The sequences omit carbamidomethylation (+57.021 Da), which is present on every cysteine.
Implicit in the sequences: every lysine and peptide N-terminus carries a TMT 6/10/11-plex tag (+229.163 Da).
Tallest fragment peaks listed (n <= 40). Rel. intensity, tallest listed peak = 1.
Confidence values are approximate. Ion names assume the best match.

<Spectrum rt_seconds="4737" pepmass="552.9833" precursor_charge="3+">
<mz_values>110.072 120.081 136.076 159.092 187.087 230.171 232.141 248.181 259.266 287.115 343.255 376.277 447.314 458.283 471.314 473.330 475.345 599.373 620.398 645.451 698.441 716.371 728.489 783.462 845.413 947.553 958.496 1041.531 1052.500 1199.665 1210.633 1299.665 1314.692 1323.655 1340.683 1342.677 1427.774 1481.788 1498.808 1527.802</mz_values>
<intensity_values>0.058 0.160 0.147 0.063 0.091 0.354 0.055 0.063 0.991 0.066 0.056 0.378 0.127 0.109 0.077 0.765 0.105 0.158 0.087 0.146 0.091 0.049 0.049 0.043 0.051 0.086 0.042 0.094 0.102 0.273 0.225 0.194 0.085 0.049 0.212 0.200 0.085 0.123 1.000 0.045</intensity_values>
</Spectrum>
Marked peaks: -
Putative peptide: no peptide assigned
Neutral mass: 1655.928 Da

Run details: The sample was prepared from Bacillus subtilis PY79. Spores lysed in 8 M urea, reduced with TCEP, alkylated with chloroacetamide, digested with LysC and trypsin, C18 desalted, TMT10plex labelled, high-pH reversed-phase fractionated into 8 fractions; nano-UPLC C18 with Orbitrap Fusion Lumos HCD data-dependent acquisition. Sample conditions: strain: PY79; material: mature spores; extract: high pH reversed-phase peptide fraction; fraction: 5. Peptides were produced with trypsin as the protease.